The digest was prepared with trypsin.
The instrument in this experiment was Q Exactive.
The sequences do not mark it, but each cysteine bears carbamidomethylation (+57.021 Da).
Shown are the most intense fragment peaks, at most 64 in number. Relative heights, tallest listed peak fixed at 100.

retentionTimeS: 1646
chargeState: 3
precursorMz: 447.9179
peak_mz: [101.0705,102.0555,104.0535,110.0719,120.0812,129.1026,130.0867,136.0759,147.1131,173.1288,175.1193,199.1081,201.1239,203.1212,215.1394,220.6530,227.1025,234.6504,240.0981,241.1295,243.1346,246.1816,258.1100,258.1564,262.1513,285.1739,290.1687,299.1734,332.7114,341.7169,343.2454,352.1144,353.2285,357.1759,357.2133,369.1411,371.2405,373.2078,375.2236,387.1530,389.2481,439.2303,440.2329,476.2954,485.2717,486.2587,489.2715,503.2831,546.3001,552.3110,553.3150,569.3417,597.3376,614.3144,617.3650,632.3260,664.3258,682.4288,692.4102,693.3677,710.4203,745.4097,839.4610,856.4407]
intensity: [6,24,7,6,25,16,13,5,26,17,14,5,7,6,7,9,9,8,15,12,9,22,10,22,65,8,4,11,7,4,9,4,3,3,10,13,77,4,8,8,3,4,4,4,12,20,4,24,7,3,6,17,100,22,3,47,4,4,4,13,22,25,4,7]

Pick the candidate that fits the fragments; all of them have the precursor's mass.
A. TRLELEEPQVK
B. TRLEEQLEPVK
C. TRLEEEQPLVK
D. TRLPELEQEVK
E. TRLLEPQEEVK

Best fit: D
Totals of matched b and y ions: 5 for A, 7 for B, 6 for C, 15 for D and 8 for E.

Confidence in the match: 99%
Assigned peaks:
m/z 101.0705: imm. Q
m/z 102.0555: imm. E
m/z 129.1026: y(1)-18
m/z 130.0867: y(1)-17
m/z 147.1131: y(1)
m/z 199.1081: int. PE-28
m/z 215.1394: int. EL-28
m/z 227.1025: int. PE
m/z 234.6504: b(4)^2+
m/z 240.0981: int. EQ-18
m/z 241.1295: b(2)-17
m/z 243.1346: int. EL
m/z 246.1816: y(2)
m/z 258.1100: int. EQ
m/z 258.1564: b(2)
m/z 290.1687: b(5)-18^2+
m/z 299.1734: b(5)^2+
m/z 343.2454: a(3)
m/z 353.2285: b(3)-18
m/z 357.1759: int. QEV
m/z 357.2133: y(3)-18
m/z 369.1411: int. EQE-18
m/z 371.2405: b(3)
m/z 373.2078: y(6)^2+
m/z 375.2236: y(3)
m/z 387.1530: int. EQE
m/z 485.2717: y(4)-18
m/z 486.2587: y(8)^2+
m/z 503.2831: y(4)
m/z 569.3417: a(5)
m/z 597.3376: b(5)
m/z 614.3144: y(5)-18
m/z 632.3260: y(5)
m/z 682.4288: a(6)
m/z 692.4102: b(6)-18
m/z 710.4203: b(6)
m/z 745.4097: y(6)
m/z 839.4610: b(7)
m/z 856.4407: y(7)-18